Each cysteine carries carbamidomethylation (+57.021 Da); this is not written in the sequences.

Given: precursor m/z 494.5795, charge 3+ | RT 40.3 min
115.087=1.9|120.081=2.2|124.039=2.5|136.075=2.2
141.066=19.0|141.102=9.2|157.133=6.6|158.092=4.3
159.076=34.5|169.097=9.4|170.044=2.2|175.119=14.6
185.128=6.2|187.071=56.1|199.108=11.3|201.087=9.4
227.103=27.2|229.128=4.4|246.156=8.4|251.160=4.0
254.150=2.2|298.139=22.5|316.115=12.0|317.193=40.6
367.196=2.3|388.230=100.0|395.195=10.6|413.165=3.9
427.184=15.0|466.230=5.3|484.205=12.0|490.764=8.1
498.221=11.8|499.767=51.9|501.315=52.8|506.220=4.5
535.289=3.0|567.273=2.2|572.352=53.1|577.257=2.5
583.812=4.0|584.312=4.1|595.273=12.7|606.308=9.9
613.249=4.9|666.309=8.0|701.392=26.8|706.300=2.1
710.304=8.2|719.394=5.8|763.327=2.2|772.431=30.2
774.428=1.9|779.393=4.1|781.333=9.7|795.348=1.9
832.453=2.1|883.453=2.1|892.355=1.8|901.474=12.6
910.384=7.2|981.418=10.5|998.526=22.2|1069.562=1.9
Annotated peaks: 175.119 is y1+ +R, 246.156 is y2+ +A, 317.193 is y3+ +A, 388.230 is y4+ +A, 501.315 is y5+ +L, 251.160 is y5++, 572.352 is y6+ +A, 701.392 is y7+ +E, 772.431 is y8+ +A, 901.474 is y9+ +E, 998.526 is y10+ +P, 499.767 is y10++, 1069.562 is y11+ +A, 535.289 is y11++, 583.812 is y12++ +P, 187.071 is b2+ +GE, 316.115 is b3+ +E, 413.165 is b4+ +P, 484.205 is b5+ +A, 710.304 is b7+ +PE, 781.333 is b8+ +A, 910.384 is b9+ +E, 981.418 is b10+ +A, 158.092 is y1-NH3+, 229.128 is y2-NH3+, 490.764 is y10-H2O++, 763.327 is b8-H2O+, 159.076 is a2+, 141.102 is internal PA-CO, 157.133 is internal AL-CO, 169.097 is internal PA, 185.128 is internal AL, 199.108 is internal EP-CO, 201.087 is internal EA, 227.103 is internal EP, 298.139 is internal EPA, 395.195 is internal EPAP, 427.184 is internal EEPA, 466.230 is internal PAPEA, 498.221 is internal PEAEA, 595.273 is internal PAPEAE, 584.312 is y12++ isotope
ID: GEEPAPEAEALAAAR
Assignment confidence: 0.99
Alternatives: none
Modified residues: none; Molecular formula: C62H100N18O24; Monoisotopic mass: 1480.7158 Da; Precursor mass error: +0.6 ppm; Share of listed intensity explained: 90%; Cleavages seen: 13 of 14; From protein: EKC/KEOPS complex subunit TP53RK (TP53RK, Q96S44); Species: Homo sapiens; Neutral mass: 1480.717 Da; Stretches of unproven order: G1-E2

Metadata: The sample analysed here came from Homo sapiens. Fragmentation technique: HCD.